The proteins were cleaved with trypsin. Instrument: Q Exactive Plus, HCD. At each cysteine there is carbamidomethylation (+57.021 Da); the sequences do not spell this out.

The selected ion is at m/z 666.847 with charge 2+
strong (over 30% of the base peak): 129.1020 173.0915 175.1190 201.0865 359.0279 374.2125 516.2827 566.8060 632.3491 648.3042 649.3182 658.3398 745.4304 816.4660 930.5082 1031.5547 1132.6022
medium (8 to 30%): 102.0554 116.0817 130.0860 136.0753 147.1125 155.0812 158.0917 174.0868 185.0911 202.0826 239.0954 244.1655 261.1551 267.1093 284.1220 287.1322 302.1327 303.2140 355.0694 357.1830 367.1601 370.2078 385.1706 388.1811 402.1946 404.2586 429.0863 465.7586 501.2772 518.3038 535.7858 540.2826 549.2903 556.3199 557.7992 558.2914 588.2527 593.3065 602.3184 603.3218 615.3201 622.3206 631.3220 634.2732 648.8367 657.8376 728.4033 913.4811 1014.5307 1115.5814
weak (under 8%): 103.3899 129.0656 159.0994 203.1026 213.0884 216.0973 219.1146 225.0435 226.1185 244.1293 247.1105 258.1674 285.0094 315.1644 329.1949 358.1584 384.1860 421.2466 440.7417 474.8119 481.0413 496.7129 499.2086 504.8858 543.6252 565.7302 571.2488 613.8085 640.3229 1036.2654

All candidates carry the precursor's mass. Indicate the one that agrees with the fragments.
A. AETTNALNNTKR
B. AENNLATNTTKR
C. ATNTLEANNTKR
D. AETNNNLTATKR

(A)
Ion matches (b and y): 16 for A, 7 for B, 9 for C and 10 for D.

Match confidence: 0.99
Annotation: y1 = 175.1190, y2 = 303.2140, y3 = 404.2586, y4 = 518.3038, y5 = 632.3491, y6 = 745.4304, y7 = 816.4660, y8 = 930.5082, y8++ = 465.7586, y9 = 1031.5547, y9++ = 516.2827, y10 = 1132.6022, y10++ = 566.8060, y11++ = 631.3220, b2 = 201.0865, b3 = 302.1327, y1-NH3 = 158.0917, y4-NH3 = 501.2772, y5-NH3 = 615.3201, y6-NH3 = 728.4033, y8-NH3 = 913.4811, y9-NH3 = 1014.5307, y10-NH3 = 1115.5814, y10-H2O++ = 557.7992, y10-NH3++ = 558.2914, y11-H2O++ = 622.3206, b3-H2O = 284.1220, b4-H2O = 385.1706, b5-H2O = 499.2086, a2 = 173.0915, precursor-H2O++ = 657.8376, precursor-NH3++ = 658.3398, internal TT-H2O = 185.0911, internal TT = 203.1026, internal TN = 216.0973, internal TNA = 287.1322, internal TTNA = 388.1811, imm(E) = 102.0554